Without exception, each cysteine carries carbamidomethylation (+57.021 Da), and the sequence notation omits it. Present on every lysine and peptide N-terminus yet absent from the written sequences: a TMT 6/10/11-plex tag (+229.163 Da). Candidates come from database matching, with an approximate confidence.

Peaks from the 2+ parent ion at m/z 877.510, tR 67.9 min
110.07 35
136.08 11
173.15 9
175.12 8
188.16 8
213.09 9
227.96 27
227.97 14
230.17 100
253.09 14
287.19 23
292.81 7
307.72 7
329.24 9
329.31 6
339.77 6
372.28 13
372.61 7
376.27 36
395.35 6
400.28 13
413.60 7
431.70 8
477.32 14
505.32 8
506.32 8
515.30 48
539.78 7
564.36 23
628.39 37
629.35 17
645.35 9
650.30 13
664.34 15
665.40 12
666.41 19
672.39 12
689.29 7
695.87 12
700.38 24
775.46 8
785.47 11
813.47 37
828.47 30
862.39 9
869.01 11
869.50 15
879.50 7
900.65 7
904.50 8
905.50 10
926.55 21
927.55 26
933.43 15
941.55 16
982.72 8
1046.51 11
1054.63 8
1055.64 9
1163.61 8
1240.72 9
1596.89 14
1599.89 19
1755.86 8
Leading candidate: GLDNALIYTSTK (near certain, 99%)
Chemical formula: C73[13C]8H134N16[15N]2O24 | Monoisotopic mass: 1753.0027 Da | Intensity explained: 48% | Bonds covered: 11 of 11 | Measured neutral mass: 1753.005 Da | Stretches of unproven order: none
Peaks accounted for:
| m/z | ion |
|---|---|
| 136.08 | immonium Y |
| 230.17 | whole tag |
| 287.19 | b1+ |
| 372.28 | a2+ |
| 376.27 | y1+ |
| 400.28 | b2+ |
| 477.32 | y2+ |
| 515.30 | b3+ |
| 564.36 | y3+ |
| 629.35 | b4+ |
| 665.40 | y4+ |
| 672.39 | a5+ |
| 700.38 | b5+ |
| 785.47 | a6+ |
| 813.47 | b6+ |
| 828.47 | y5+ |
| 926.55 | b7+ |
| 941.55 | y6+ |
| 1054.63 | y7+ |
| 1055.64 | y7+ iso1 |

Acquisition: Sample source (organism): Drosophila melanogaster. Sample details: material: embryos; time: 18-24 h after egg laying; extract: anti-HA immunoprecipitation; mixed conditions: BRWD3-HA IP and Oregon-R control IP, 3 replicates each. Proteolytic enzyme: trypsin. MS instrument: Orbitrap Fusion | fragmentation: HCD.